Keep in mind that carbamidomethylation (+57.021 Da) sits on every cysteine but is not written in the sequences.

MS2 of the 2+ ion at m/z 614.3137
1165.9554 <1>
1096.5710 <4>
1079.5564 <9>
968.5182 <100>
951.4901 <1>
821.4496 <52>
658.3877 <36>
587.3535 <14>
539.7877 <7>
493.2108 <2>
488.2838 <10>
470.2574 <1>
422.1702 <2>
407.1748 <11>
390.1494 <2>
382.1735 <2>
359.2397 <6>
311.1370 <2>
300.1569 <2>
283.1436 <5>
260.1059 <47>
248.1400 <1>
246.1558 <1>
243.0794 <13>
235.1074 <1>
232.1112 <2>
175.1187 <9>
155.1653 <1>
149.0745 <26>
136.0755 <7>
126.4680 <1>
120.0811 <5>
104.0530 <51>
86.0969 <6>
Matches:
  MQFYAVEIAR (almost certain, 99%)
Modifications: none
Calculated monoisotopic mass: 1226.6118 Da
Intensity explained: 92%
Cleavages seen: 9 of 9
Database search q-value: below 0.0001
Source protein: Protein PBDC1 homolog (SMACR_08614, A0A8S8ZHK7)
Residues: 128-137
Organism: Sordaria macrospora
Measured neutral mass: 1226.613 Da
Identified fragments: y1+ 175.1187, y2+ 246.1558, y3+ 359.2397, y4+ 488.2838, y5+ 587.3535, y6+ 658.3877, y7+ 821.4496, y8+ 968.5182, y9+ 1096.5710, b2+ 260.1059, b3+ 407.1748, y8-NH3+ 951.4901, y9-NH3+ 1079.5564, y9-H2O++ 539.7877, b2-NH3+ 243.0794, b3-NH3+ 390.1494, a2+ 232.1112, YA internal 235.1074, FY-CO internal 283.1436, AVE internal 300.1569, FY internal 311.1370, FYA internal 382.1735, immonium L/I 86.0969, immonium M 104.0530, immonium F 120.0811, immonium Y 136.0755

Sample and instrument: This one is from Sordaria macrospora. Conditions of this sample: strain: R19027 (wild type); genotype: wild type; genome: PRJNA391581; material: mycelium; time: 7 days; medium: BMM liquid medium; method: trypsin digestion, pH 8. Proteolytic enzyme: trypsin.